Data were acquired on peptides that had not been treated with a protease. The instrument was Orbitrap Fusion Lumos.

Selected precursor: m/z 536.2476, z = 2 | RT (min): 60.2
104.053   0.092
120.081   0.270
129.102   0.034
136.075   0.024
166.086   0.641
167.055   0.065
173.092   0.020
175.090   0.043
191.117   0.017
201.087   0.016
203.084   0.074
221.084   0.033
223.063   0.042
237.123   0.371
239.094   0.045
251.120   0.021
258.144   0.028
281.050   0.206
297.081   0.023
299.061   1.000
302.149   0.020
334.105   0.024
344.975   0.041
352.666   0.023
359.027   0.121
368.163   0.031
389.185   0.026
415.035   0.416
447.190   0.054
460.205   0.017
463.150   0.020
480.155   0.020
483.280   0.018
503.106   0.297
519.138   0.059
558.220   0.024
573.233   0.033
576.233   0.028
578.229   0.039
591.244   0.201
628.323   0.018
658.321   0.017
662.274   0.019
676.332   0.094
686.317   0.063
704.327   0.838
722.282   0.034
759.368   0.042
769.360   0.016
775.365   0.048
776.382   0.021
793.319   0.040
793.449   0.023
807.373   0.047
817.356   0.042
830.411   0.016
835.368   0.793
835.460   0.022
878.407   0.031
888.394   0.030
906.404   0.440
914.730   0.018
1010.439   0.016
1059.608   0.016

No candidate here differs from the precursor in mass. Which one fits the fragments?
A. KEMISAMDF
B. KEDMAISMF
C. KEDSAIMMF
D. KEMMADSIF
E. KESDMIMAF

E fits best. Matching b and y ions: 4 for A, 4 for B, 5 for C, 5 for D and 10 for E.

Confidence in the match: 99%
Fragment ions: b6 at 704.327 | b7 at 835.368 | y1 at 166.086 | b8 at 906.404 | y2 at 237.123 | immonium F at 120.081 | b5 at 591.244 | a6 at 676.332 | immonium M at 104.053 | int. MA at 203.084 | b6-H2O at 686.317 | int. SDMI at 447.190 | a7 at 807.373 | int. MA-CO at 175.090 | b7-H2O at 817.356 | b5-H2O at 573.233 | y3 at 368.163 | a8 at 878.407 | b8-H2O at 888.394 | b2 at 258.144 | int. SDM at 334.105 | b6²⁺ at 352.666 | int. ESDM at 463.150 | b4 at 460.205